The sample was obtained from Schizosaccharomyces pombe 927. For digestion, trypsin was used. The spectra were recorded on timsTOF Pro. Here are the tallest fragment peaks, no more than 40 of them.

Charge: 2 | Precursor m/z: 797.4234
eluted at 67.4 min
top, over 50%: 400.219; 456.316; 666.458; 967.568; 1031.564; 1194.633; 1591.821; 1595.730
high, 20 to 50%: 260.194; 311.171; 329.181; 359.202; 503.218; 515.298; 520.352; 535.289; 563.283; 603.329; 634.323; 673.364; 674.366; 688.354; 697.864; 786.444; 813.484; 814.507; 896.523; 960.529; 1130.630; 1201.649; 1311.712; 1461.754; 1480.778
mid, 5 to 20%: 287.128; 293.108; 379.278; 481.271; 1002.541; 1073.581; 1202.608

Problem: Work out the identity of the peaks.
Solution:
- y2, 260.19
- b3-H2O, 311.17
- b3, 329.18
- b4, 400.22
- y4, 456.32
- int(PLPVL), 520.35
- a5, 535.29
- b5, 563.28
- b6, 634.32
- y6, 666.46
- y7, 813.48
- y8-CH4SO, 896.52
- y8, 960.53
- y9-CH4SO, 967.57
- y9, 1031.56
- y10-CH4SO, 1130.63
- y10, 1194.63
- y13, 1480.78

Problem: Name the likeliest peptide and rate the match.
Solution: ISQAYAM(+15.99)M(+15.99)PLPVLK
Confidence: 0.99
Alternative assignments: n/a

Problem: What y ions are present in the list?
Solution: y2, y4, y6, y7, y8, y9, y10 and y13.